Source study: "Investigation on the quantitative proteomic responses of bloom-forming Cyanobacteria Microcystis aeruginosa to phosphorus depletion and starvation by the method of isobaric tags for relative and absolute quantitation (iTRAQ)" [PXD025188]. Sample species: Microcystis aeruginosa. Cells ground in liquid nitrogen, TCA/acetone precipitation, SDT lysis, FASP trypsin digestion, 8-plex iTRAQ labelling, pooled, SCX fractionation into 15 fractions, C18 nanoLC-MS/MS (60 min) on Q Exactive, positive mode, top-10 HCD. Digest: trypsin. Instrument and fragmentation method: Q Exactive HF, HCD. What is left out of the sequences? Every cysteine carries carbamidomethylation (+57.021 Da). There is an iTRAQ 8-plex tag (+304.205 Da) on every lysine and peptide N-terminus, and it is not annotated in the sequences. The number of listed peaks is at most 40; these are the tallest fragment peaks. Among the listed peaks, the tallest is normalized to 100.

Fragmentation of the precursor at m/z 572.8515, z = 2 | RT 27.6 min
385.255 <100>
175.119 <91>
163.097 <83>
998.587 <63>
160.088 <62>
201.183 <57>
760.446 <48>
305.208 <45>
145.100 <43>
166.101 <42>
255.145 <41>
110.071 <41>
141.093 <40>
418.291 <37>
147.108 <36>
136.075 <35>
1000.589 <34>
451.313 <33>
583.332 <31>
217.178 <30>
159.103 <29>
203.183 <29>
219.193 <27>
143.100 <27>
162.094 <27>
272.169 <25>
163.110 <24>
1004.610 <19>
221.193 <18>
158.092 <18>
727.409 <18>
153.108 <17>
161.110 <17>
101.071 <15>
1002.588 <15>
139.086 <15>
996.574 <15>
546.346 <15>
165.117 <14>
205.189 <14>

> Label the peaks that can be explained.
158.092 = y1-NH3; 175.119 = y1; 255.145 = y2-NH3; 272.169 = y2; 385.255 = y3; 418.291 = b1; 546.346 = b3; 727.409 = y7; 760.446 = b5

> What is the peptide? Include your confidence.
IAGVDLPR
Certainty: 98%

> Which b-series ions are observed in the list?
b1, b3 and b5.